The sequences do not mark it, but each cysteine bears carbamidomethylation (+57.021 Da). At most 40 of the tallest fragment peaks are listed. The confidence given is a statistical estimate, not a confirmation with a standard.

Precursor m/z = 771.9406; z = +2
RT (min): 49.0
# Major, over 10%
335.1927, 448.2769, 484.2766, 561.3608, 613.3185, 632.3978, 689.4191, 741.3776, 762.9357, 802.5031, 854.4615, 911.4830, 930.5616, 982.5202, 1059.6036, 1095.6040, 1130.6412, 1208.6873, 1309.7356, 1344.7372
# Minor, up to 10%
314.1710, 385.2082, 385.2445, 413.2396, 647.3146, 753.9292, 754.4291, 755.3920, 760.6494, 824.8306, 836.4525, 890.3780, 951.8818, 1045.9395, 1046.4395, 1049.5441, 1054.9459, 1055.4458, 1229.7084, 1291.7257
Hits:
- VVDVAEQIGALLTSK	confident, 99%
Modifications: none | Molecular formula: C68H119N17O23 | Precursor mass error: +0.1 ppm | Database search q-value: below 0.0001 | Residues whose order the peaks leave open: S14-K15
Assigned peaks: 335.1927 [y3]; 448.2769 [y4]; 561.3608 [y5]; 632.3978 [y6]; 689.4191 [y7]; 802.5031 [y8]; 930.5616 [y9]; 1059.6036 [y10]; 1130.6412 [y11]; 1229.7084 [y12]; 1344.7372 [y13]; 314.1710 [b3]; 413.2396 [b4]; 484.2766 [b5]; 613.3185 [b6]; 741.3776 [b7]; 854.4615 [b8]; 911.4830 [b9]; 982.5202 [b10]; 1095.6040 [b11]; 1208.6873 [b12]; 1309.7356 [b13]; 836.4525 [b8-H2O]; 1291.7257 [b13-H2O]; 385.2445 [a4]; 762.9357 [p-H2O^2+]; 385.2082 [internal VDVA]

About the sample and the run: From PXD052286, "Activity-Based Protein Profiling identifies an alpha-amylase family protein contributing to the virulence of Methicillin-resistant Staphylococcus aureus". The biological source of the sample is Staphylococcus aureus. Conditions of this sample: strain: USA300 JE2; material: cells; medium: tryptic soy agar with 100 mM MgCl2; time: 24 h growth; extract: streptavidin enrichment of probe-labelled proteins. Peptides were produced with trypsin as the protease. Fragmentation was carried out by CID, with LTQ Orbitrap as the instrument.